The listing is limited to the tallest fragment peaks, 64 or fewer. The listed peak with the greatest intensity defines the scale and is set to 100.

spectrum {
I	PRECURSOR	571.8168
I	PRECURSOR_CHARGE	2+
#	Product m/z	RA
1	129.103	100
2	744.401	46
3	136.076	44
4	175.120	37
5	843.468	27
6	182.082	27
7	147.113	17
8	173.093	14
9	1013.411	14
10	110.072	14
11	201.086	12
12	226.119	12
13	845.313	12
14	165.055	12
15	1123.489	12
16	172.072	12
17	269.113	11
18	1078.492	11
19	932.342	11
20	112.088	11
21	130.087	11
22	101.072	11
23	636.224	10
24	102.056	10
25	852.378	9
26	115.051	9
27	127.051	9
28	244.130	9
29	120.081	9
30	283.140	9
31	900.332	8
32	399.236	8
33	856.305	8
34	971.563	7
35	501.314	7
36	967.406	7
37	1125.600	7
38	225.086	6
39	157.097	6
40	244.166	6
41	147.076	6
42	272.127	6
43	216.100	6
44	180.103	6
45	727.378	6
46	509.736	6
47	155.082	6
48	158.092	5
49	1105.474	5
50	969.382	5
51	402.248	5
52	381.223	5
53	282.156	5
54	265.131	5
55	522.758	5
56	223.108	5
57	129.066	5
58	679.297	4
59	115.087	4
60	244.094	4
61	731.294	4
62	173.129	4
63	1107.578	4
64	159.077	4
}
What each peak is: y1 +R = 175.12, y3 +LN = 402.25, y4 +V = 501.31, y6 +NE = 744.40, y7 +V = 843.47, y8 +K = 971.56, b2 +GN = 172.07, b4 +KV = 399.24, y1-NH3 = 158.09, y6-NH3 = 727.38, b3-H2O = 282.16, b3-NH3 = 283.14, b4-H2O = 381.22, E immonium = 102.06, R-NH3 immonium = 112.09
Top candidate: GNKVNEVLNR [confident, 99%]
Modified residues: none
Chemical formula: C47H83N17O16
Precursor error: -1.2 ppm
Bond coverage: 6 of 9
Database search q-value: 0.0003
Taxon: Homo sapiens

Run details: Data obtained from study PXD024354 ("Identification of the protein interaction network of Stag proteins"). The sample is from Homo sapiens. Experimental condition: strain: HCT116 RAD21-mAID-mClover OsTIR1; material: chromatin-bound protein immunoprecipitate. The peptides come from proteins digested with trypsin. Analysis was carried out on Q Exactive. Fragment peaks have been charge-reduced to 1+ wherever their charge could be determined.